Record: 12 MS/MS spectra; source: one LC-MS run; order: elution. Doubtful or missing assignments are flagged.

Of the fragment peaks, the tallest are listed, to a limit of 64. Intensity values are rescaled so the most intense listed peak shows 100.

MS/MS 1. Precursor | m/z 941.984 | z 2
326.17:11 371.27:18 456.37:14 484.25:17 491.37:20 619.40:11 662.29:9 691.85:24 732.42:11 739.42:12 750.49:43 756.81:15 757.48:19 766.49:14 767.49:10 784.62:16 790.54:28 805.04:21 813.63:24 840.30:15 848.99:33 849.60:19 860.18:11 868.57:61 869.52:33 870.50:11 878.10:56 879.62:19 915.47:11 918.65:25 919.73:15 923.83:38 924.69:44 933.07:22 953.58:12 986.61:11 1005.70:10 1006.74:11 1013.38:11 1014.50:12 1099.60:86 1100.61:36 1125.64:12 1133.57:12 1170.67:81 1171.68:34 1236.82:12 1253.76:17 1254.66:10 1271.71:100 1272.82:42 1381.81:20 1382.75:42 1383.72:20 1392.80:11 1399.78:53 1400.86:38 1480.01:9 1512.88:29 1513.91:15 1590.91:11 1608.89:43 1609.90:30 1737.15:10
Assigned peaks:
ion	m/z
y11	1271.71
y9	1099.60
y10	1170.67
y12	1399.78
b15	1608.89
y6	750.49
y12-NH3	1382.75
y11 M+1	1272.82
y12 M+1	1400.86
y9 M+1	1100.61
y10 M+1	1171.68
y15 2+	848.99
b15 M+1	1609.90
y13	1512.88
y14 2+	813.63
precursor-H2O 2+	933.07
y4	491.37
y12-NH3 M+1	1383.72
y12-H2O	1381.81
y7	879.62
b4	371.27
y11-H2O	1253.76
b5	484.25
b8	784.62
y13 M+1	1513.91
b8-H2O	766.49
a5	456.37
b11	1133.57
b13	1392.80
y5	619.40
b15-H2O	1590.91
b10-H2O	986.61
Best hit: GEALIQTAYGEMKSEKK (confident, 99%)

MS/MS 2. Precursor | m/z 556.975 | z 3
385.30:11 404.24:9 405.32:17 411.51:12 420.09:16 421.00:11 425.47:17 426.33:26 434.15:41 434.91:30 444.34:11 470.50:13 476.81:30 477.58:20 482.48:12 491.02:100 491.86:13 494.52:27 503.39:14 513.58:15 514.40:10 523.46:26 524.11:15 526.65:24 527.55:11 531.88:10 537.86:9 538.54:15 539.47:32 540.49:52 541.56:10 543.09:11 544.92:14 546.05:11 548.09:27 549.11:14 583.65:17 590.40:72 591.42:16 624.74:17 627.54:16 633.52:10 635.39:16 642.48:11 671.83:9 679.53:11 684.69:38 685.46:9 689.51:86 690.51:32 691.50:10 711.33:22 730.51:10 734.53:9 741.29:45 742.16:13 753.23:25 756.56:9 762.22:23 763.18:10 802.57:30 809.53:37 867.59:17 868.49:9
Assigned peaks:
ion	m/z
b9 2+	491.02
y6	689.51
y5	590.40
b10 2+	540.49
y13 2+	741.29
b8 2+	434.15
y12 2+	684.69
y6 M+1	690.51
y7	802.57
b14 2+	762.22
b8	867.59
y5 M+1	591.42
y11 2+	627.54
y4	503.39
y8 2+	470.50
b7	730.51
b12 2+	633.52
b8 M+1	868.49
y3	404.24
Best hit: GMINKVSHLVSVKEQ (confident, 99%)

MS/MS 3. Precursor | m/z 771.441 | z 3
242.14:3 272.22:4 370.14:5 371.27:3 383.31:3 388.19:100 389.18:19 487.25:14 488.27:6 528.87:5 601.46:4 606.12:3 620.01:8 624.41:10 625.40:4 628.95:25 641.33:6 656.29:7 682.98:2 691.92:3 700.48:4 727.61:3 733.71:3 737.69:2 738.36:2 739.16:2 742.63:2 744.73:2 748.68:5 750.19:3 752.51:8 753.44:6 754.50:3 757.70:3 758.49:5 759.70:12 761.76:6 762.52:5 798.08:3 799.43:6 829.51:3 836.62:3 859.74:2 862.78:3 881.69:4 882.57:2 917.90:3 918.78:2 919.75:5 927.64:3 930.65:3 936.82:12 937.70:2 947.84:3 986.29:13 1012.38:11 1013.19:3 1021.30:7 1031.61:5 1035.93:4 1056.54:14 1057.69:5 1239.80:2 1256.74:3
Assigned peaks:
ion	m/z
y18 2+	986.29
y17 2+	936.82
b19-H2O 2+ or b19-NH3 2+	1012.38
b6-NH3	624.41
b7-NH3	752.51
b6	641.33
y7	799.43
y6	700.48
y2	272.22
b6-NH3 M+1	625.40
y5	601.46
y15 2+	836.62
Best hit: QNVVSLQSVQKSSKVVLSEPR (confident, 99%)

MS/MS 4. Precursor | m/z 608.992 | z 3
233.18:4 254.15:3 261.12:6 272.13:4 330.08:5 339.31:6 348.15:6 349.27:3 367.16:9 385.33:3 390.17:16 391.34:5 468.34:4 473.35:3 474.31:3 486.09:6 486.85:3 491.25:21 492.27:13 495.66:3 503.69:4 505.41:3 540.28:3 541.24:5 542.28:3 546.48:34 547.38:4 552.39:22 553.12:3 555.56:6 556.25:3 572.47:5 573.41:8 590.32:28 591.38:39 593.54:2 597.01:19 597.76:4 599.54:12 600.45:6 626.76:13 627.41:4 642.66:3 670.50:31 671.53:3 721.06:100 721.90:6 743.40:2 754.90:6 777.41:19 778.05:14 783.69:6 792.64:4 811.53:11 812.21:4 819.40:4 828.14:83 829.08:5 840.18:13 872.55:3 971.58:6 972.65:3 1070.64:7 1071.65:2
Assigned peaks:
ion	m/z
y13 2+	721.06
y15 2+	828.14
y10 2+	591.38
y12 2+	670.50
y16 3+	590.32
y15 3+	552.39
y14 2+	777.41
y11 2+	626.76
b4-H2O	367.16
b6	573.41
b5-H2O	468.34
b3	272.13
b3-H2O	254.15
b4	385.33
Best hit: GITITSAATTAQWKGYR (confident, 98%)

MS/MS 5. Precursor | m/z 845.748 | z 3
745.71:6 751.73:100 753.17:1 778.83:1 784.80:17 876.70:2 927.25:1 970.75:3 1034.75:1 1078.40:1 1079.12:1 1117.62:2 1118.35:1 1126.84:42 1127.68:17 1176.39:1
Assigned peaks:
ion	m/z
y21 3+	751.73
y21 2+	1126.84
y22 3+	784.80
y17 2+	970.75
y15 2+	876.70
y21-H2O 2+	1117.62
Best hit: ALVPSGASTGEYEAVELRDGDKDR (probable, 90%)

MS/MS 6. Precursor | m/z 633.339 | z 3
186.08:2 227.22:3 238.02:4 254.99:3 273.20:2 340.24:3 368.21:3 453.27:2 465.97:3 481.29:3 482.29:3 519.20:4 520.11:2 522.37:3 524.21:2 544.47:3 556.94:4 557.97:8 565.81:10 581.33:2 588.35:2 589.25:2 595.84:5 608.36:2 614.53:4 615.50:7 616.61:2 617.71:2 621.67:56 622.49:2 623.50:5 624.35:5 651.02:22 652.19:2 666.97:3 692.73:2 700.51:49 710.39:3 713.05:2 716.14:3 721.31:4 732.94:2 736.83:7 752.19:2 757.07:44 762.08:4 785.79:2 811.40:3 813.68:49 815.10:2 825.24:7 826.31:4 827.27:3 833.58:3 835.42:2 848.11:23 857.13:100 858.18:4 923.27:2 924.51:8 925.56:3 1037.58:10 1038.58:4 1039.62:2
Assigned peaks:
ion	m/z
y15 2+	857.13
y12 2+	700.51
y14 2+	813.68
y13 2+	757.07
y15-H2O 2+	848.11
y11 2+	651.02
y15-H2O 3+	565.81
y10 2+	557.97
b5-NH3	482.29
y9 2+	522.37
y8 2+	465.97
b5-H2O	481.29
b4-H2O	368.21
b2	186.08
b13 2+	713.05
b6-NH3	581.33
b3	273.20
Best hit: GQSLIVWAINEGREVAR (confident, 99%)

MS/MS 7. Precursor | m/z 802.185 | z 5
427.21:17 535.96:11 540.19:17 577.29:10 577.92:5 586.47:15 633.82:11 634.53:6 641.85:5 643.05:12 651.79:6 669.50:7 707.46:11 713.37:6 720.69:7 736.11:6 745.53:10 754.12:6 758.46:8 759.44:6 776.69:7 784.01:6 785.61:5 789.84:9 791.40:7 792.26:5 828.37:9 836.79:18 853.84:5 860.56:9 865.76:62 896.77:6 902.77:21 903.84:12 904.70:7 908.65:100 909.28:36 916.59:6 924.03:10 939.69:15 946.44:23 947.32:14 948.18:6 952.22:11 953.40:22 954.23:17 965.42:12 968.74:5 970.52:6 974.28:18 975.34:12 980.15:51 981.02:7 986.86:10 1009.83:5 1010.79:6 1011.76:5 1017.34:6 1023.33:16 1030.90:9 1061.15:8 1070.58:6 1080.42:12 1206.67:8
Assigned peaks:
ion	m/z
y23 3+	908.65
y22 3+	865.76
y25 3+	980.15
y24 3+	946.44
y21 3+	836.79
b11 2+	586.47
b12 2+	643.05
b13 2+ or y18 3+	707.46
b10 2+	535.96
y19 3+	745.53
y14 2+	860.56
b8	828.37
b10	1070.58
b7	713.37
Best hit: MAGRPSIDIETIESSWNTIVSGMQETKQIEEENKR (probable, 90%)

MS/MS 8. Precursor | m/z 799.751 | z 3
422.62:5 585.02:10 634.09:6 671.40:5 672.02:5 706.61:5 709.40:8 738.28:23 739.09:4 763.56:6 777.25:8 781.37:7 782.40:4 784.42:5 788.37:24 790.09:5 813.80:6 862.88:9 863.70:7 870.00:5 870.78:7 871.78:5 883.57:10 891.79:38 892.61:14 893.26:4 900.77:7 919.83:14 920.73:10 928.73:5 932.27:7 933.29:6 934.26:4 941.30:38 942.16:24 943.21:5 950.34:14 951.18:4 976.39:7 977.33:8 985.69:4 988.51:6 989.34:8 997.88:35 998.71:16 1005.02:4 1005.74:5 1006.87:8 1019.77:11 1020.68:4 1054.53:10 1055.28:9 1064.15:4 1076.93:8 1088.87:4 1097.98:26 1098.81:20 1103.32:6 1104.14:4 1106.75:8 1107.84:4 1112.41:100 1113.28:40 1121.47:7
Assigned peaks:
ion	m/z
b20 2+	1112.41
y19 3+	738.28
y16 2+	950.34
y10-H2O 2+	585.02
b16 2+	862.88
y19 2+	1106.75
b7	784.42
b18 2+	1005.02
Best hit: GQSLIVWAINEGREVAREVDR (possible, 40%) / another sequence or form (possible, 60%)

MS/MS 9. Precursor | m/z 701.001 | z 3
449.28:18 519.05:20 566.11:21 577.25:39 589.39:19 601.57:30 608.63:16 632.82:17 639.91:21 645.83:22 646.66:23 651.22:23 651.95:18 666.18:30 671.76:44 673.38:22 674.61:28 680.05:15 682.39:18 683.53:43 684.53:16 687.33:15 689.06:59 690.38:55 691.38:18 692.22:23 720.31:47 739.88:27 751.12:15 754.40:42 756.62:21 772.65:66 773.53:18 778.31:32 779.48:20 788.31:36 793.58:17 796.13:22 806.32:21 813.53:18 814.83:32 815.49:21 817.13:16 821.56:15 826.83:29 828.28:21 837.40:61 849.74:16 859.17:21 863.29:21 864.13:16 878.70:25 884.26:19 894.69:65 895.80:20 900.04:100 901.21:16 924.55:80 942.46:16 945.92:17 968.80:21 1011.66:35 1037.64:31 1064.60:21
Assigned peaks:
ion	m/z
y8	924.55
y7	837.40
y6	690.38
y5	577.25
y9	1037.64
b14 2+	826.83
y6-NH3	673.38
b10 2+	589.39
y6 M+1	691.38
y4	449.28
b11 2+	632.82
Best hit: MKMMDANEIISFIQNSTK (probable, 90%)

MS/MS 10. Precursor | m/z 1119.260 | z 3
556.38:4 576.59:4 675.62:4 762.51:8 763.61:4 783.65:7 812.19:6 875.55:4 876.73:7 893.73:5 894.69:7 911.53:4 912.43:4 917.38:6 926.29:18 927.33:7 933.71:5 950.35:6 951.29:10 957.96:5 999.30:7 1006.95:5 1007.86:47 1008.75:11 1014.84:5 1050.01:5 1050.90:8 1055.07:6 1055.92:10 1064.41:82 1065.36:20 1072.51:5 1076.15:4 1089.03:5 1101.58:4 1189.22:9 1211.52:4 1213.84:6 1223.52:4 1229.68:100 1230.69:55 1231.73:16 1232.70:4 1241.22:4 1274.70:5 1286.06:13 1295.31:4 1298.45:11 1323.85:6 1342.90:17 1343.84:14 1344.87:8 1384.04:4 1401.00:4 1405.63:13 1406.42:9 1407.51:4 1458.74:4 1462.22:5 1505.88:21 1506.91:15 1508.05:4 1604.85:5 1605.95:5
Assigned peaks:
ion	m/z
y10	1229.68
b18 2+	1064.41
y10 M+1	1230.69
b17 2+	1007.86
y12	1505.88
b16 2+	926.29
y11	1342.90
y12 M+1	1506.91
y11 M+1	1343.84
b24 2+	1405.63
y6	762.51
b15 2+	876.73
b7	783.65
b14 2+	812.19
y13	1604.85
b21 2+	1241.22
b8	911.53
y7	875.55
y6 M+1	763.61
b5	556.38
y23 2+	1401.00
Best hit: LDLVDKVQKELDILEVYLPEQLSEEELR (confident, 99%)

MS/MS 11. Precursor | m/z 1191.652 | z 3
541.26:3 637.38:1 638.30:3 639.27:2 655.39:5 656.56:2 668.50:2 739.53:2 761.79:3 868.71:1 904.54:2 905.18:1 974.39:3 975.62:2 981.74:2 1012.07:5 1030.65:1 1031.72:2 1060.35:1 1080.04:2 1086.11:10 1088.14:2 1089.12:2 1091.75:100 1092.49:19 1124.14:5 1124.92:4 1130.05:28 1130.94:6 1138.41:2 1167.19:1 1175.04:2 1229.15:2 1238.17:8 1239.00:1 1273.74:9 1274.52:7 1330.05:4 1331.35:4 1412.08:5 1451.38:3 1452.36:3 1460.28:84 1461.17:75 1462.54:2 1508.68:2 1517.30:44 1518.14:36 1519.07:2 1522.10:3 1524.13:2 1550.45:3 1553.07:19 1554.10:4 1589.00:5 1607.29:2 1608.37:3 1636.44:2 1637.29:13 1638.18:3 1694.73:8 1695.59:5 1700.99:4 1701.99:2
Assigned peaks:
ion	m/z
y32 3+ or y10-H2O	1091.75
y28 2+	1460.28
y29 2+	1517.30
y33 3+	1130.05
y10-NH3	1092.49
y15	1637.29
y25 2+	1273.74
b7	655.39
y26 2+	1330.05
y14 2+	761.79
b7-NH3	638.30
y14	1522.10
b6	541.26
y15 M+1	1638.18
y32 2+	1636.44
y21 2+	1088.14
y7	739.53
y20 2+	1031.72
b7 M+1	656.56
b7-NH3 M+1	639.27
Best hit: SVDPAANPYLALSVLLAAGLDGIKNKLEAPAPIDR (probable, 90%)

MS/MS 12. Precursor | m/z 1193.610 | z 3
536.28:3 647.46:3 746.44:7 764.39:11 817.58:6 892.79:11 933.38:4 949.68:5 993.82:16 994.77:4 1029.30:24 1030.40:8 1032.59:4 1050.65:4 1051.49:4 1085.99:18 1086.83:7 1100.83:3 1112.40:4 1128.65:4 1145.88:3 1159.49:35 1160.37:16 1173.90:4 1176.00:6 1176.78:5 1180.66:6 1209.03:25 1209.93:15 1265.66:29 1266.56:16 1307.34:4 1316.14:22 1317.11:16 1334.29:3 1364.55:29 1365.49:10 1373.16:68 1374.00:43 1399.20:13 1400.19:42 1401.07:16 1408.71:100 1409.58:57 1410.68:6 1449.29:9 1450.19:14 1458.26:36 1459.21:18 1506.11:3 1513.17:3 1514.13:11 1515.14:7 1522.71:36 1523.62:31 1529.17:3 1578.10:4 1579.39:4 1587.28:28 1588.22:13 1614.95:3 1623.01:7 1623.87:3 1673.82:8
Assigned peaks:
ion	m/z
y28 2+	1408.71
y27 2+	1373.16
b14 or y30 2+	1522.71
y29 2+	1458.26
y23 2+	1159.49
y25 2+	1265.66
y31 2+	1587.28
y24 2+	1209.03
y21 2+	1029.30
y26 2+	1316.14
y22 2+	1085.99
y20 2+	993.82
y28-H2O 2+	1399.20
y18 2+	892.79
b7	764.39
y29-NH3 2+ or y29-H2O 2+	1449.29
b7-H2O	746.44
b10	1050.65
b10-H2O	1032.59
b5	536.28
Best hit: YATAEEVANTIVFLASDAASAINGTAQRVEGGIIR (probable, 90%)

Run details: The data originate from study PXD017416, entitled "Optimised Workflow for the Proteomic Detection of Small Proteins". The sample comes from Bacillus subtilis subsp. subtilis str. 168. Experimental condition: strain: 168 trp+; material: cells (intracellular proteins); extract: Arg-C digest; method: LTQ Orbitrap Elite, CID. The spectra were recorded with CID fragmentation. Fragment masses are of low resolution, good to about 0.5 m/z.